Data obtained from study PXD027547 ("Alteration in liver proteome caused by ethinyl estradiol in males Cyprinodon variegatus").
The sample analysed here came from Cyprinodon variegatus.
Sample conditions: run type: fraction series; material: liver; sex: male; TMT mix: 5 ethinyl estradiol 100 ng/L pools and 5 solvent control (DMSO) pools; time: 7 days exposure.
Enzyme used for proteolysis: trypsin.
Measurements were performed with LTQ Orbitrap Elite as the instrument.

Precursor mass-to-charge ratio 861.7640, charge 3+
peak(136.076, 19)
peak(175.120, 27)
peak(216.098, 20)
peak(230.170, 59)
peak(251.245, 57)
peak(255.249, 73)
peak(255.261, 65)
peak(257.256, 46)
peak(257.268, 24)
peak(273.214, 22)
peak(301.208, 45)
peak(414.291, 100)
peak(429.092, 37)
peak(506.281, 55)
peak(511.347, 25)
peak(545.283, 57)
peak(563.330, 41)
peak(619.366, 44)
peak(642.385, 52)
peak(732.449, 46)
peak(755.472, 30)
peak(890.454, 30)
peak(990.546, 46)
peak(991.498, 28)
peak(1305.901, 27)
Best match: [TMT6plex]-ALPMLTSQDNEVTYM[Oxidation]VPWSR
Estimated confidence: high
Also possible: nothing close
Modified residues: a TMT 6/10/11-plex tag on the N-terminus and oxidation on M15; Monoisotopic mass: 2582.2712 Da; Explained intensity: 46%; Bond coverage: 7 of 19; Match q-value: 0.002; Protein's organism: Cyprinodon variegatus; Observed mass: 2582.270 Da; Order not shown by the fragments: T6-V16, P17-S19
What each peak is: {"175.120": "y(1)", "545.283": "y(4)", "301.208": "b(1)", "414.291": "b(2)", "511.347": "b(3)", "642.385": "b(4)", "755.472": "b(5)", "890.454": "y(7)-CH4SO", "991.498": "y(8)-CH4SO", "273.214": "a(1)", "136.076": "Y immonium", "230.170": "intact tag"}